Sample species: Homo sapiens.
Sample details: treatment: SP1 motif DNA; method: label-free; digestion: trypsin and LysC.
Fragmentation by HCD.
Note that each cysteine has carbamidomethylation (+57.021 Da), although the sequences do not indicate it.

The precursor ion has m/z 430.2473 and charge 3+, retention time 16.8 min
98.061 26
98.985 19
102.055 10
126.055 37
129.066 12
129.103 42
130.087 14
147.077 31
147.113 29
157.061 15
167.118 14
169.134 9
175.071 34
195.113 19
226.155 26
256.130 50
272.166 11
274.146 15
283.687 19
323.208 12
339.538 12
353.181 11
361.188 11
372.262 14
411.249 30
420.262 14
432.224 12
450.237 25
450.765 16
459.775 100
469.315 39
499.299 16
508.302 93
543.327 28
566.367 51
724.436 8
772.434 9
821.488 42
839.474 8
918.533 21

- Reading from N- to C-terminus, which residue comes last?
  That is lysine (K).

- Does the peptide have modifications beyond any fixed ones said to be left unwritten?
  Modifications to report: none.

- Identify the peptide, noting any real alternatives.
  - SSVPPPSAPPPKK | firm, 99%

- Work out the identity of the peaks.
  147.113 [y1]; 372.262 [y3]; 469.315 [y4]; 566.367 [y5]; 283.687 [y5(2+)]; 724.436 [y7]; 821.488 [y8]; 411.249 [y8(2+)]; 918.533 [y9]; 459.775 [y9(2+)]; 508.302 [y10(2+)]; 175.071 [b2]; 129.103 [y1-18]; 130.087 [y1-17]; 450.765 [y9-18(2+)]; 499.299 [y10-18(2+)]; 157.061 [b2-18]; 256.130 [b3-18]; 353.181 [b4-18]; 450.237 [b5-18]; 147.077 [a2]; 167.118 [int. PP-28]; 195.113 [int. PP]; 226.155 [int. PK]; 323.208 [int. PPK]; 420.262 [int. PPPK]

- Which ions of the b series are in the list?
  b2.